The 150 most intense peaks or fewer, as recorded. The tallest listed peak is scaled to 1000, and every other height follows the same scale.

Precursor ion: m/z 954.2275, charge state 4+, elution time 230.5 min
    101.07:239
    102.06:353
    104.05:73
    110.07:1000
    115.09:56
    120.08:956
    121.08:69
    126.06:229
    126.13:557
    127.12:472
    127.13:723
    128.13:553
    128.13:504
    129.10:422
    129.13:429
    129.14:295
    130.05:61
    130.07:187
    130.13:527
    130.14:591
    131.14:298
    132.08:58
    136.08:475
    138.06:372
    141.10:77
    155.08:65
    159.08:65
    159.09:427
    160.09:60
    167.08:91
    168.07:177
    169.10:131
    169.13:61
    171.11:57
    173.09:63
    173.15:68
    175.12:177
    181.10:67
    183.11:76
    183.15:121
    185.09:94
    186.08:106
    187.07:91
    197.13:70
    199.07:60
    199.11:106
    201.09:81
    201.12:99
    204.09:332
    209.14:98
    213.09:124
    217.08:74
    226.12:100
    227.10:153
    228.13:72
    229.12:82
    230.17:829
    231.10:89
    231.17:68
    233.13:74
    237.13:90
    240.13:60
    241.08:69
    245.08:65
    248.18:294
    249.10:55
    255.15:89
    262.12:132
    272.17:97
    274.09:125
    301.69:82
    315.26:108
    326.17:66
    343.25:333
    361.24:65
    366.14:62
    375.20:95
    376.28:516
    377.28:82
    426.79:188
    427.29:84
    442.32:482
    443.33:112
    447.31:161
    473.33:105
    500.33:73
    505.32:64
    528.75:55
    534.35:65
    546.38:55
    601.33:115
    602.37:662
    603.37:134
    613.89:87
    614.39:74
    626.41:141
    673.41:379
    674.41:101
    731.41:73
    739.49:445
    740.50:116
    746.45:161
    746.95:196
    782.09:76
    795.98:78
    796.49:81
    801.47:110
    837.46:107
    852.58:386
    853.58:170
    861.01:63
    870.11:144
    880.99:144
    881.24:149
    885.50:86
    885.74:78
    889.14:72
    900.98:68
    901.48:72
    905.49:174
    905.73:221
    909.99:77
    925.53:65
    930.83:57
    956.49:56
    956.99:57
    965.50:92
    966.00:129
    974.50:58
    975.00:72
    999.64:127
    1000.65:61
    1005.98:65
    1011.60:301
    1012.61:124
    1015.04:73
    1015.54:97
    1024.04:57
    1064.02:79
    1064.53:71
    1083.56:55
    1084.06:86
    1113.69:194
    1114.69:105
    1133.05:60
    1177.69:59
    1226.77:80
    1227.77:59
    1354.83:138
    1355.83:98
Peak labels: 376.28: y1 +K[TMT6plex], 505.32: y2 +E, 602.37: y3 +P, 301.69: y3²⁺, 673.41: y4 +A, 801.47: y5 +Q, 1011.60: y7 +PL, 343.25: b1 +[TMT6plex]-I, 442.32: b2 +V, 626.41: b4 +PS, 739.49: b5 +L, 852.58: b6 +L, 999.64: b7 +F, 1113.69: b8 +N, 1226.77: b9 +L, 1354.83: b10 +Q, 746.45: b11²⁺ +H, 795.98: b12²⁺ +V, 1177.69: y9-H3PO4, 315.26: a1, 375.20: internal LFN, 101.07: immonium Q, 102.06: immonium E, 110.07: immonium H, 120.08: immonium F, 230.17: cleaved tag, 126.13: tag reporter, 127.12: tag reporter, 127.13: tag reporter, 128.13: tag reporter, 128.13: tag reporter, 129.13: tag reporter, 129.14: tag reporter, 130.13: tag reporter, 130.14: tag reporter, 131.14: tag reporter, 121.08: immonium F 13C, 231.17: cleaved tag 13C, 377.28: y1 13C, 443.33: b2 13C, 603.37: y3 13C, 674.41: y4 13C, 740.50: b5 13C, 746.95: b11²⁺ 13C, 796.49: b12²⁺ 13C, 853.58: b6 13C, 1000.65: b7 13C, 1012.61: y7 13C, 1114.69: b8 13C, 1227.77: b9 13C, 1355.83: b10 13C
Likeliest peptide: [TMT6plex]-IVPSLLFNLQHVEEAES[Phospho]RS[Phospho]PS[Phospho]PLQAPEK[TMT6plex]
Confidence: good, 85%
Alternative assignments: none
Formula: C155[13C]8H266N39[15N]2O57P3; Calculated monoisotopic mass: 3812.8598 Da; Mass error: +5.5 ppm; Share of listed intensity explained: 58%; Source protein: Protein EFR3 homolog B (Efr3b, Q6ZQ18); Position in protein: 196-223; Protein's organism: Mus musculus; Measured neutral mass: 3812.881 Da

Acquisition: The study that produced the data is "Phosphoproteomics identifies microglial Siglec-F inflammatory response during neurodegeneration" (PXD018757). The sample derives from Mus musculus. The sample: method: TMT labelled, phosphopeptide enrichment, LC-MS/MS. Protein cleavage by trypsin. The spectra were recorded with HCD fragmentation.